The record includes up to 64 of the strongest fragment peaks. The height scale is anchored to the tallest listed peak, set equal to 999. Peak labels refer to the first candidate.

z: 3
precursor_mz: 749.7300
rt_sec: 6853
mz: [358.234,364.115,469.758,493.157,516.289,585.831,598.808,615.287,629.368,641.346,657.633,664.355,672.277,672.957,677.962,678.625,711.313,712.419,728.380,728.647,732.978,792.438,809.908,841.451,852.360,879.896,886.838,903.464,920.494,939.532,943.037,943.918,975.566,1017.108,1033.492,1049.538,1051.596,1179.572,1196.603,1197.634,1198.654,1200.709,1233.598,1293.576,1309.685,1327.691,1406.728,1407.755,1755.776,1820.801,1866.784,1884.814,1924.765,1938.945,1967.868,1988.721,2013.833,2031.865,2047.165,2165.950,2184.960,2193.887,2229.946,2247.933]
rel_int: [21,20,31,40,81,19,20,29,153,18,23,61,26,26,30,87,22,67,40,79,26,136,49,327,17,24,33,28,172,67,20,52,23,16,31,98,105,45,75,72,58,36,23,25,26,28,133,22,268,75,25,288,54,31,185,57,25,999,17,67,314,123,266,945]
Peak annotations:
841.451 → b(7)
920.494 → y(7)
629.368 → y(5)
792.438 → y(6)
1406.728 → y(11)
1051.596 → b(9)
1049.538 → y(8)
516.289 → y(4)
1196.603 → y(9)
712.419 → b(6)
664.355 → b(11)(2+)
1198.654 → b(10)
809.908 → b(13)(2+)
1179.572 → y(9)-17
728.380 → b(12)(2+)
469.758 → b(8)(2+)
903.464 → y(7)-17
1327.691 → b(11)
1309.685 → y(10)
598.808 → y(9)(2+)
Sequence: TVRQNLEPLFEQYINNLR
Chance of being right: 0.99
Mods: none
Formula: C100H159N29O30
Mass error: -5.6 ppm
Matched intensity: 27%
Bonds covered: 9 of 17
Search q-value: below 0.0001
Residues whose order the peaks leave open: T1-L6, N15-R18

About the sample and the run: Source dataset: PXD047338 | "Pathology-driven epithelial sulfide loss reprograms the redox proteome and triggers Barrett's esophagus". The material is from Homo sapiens. Conditions of this sample: material: esophageal biopsy. Proteolysis was carried out with trypsin. Instrument of acquisition: timsTOF Pro 2.